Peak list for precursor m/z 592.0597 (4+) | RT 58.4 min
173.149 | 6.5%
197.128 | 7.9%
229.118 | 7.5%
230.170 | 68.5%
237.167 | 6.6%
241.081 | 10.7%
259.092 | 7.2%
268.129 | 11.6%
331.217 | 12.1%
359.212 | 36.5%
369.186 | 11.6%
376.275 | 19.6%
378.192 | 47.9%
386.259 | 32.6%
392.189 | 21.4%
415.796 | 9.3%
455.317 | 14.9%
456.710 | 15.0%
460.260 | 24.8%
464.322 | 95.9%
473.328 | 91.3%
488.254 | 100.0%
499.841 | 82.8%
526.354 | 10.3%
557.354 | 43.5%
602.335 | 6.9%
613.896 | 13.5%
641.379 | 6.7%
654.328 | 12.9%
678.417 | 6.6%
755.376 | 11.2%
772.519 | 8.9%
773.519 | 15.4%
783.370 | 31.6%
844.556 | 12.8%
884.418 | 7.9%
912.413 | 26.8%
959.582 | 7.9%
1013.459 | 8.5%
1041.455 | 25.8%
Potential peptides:
* (tmt)-EEPS(ph)EEEIDAPK(tmt)PK(tmt) (very high)
Calculated mass: 2364.2070 Da
Precursor mass error: +1.1 ppm
Explained intensity: 77%
Backbone bonds with an ion: 10 of 13
From protein: Nucleolar RNA helicase 2 (DDX21, Q9NR30)
Species: Homo sapiens
Neutral mass: 2364.210 Da
Matched peaks:
internal-ID	229.118
cleaved tag	230.170
y(2)++	237.167
internal-EE-H2O	241.081
internal-EE	259.092
a(1)	331.217
b(1)	359.212
y(1)	376.275
y(3)++	415.796
y(2)-H2O	455.317
a(2)	460.260
y(4)++	464.322
y(2)	473.328
b(2)	488.254
y(5)++	499.841
internal-APK(tmt)	526.354
y(6)++	557.354
y(7)++	613.896
internal-DAPK(tmt)	641.379
b(4)-H3PO4	654.328
y(8)++	678.417
b(5)-H3PO4	783.370
b(6)-H3PO4	912.413
b(7)-H3PO4	1041.455

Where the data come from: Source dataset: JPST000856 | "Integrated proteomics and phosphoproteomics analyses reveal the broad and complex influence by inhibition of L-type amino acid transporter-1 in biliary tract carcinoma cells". Organism of origin: Homo sapiens. Sample conditions: strain: HuCCT1; material: biliary tract cancer cells; extract: IMAC phosphopeptide enrichment. Protease used: trypsin. Instrument | Q Exactive.